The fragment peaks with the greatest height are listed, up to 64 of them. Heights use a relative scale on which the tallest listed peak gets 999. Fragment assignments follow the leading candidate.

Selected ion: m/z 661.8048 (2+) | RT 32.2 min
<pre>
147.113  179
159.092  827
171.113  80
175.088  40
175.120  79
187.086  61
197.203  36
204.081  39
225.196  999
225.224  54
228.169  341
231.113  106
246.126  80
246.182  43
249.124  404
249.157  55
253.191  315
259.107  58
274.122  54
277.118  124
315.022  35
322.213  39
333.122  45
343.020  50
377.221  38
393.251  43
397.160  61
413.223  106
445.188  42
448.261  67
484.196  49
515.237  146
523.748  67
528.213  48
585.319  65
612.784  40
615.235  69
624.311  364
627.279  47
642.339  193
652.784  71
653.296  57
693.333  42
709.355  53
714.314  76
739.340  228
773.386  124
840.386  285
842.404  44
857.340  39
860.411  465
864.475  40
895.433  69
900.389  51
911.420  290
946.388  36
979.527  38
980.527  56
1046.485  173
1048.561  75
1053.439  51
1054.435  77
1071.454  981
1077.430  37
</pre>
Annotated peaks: 147.113 -> y1+ | 246.182 -> y2+ | 377.221 -> y3+ | 448.261 -> y4+ | 585.319 -> y5+ | 642.339 -> y6+ | 773.386 -> y7+ | 860.411 -> y8+ | 1046.485 -> y9+ | 523.748 -> y9++ | 277.118 -> b2+ | 946.388 -> b8+ | 1077.430 -> b9+ | 228.169 -> y2-H2O+ | 842.404 -> y8-H2O+ | 515.237 -> y9-NH3++ | 259.107 -> b2-H2O+ | 445.188 -> b3-H2O+ | 857.340 -> b7-H2O+ | 249.124 -> a2+ | 653.296 -> precursor-NH3++ | 159.092 -> immonium W
Top candidate: EFWSMGHAMVK
How sure: almost certain
Other candidates: n/a
Modifications: none
Mass error: +0.2 ppm
Protein: CKLF like MARVEL transmembrane domain containing 2 (CMTM2, F6TWG9)
Position in protein: 64-74
Order not shown by the fragments: E1-F2

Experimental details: organism=Equus caballus. Cleavage enzyme: trypsin. Instrument = Q Exactive HF; fragmentation = HCD.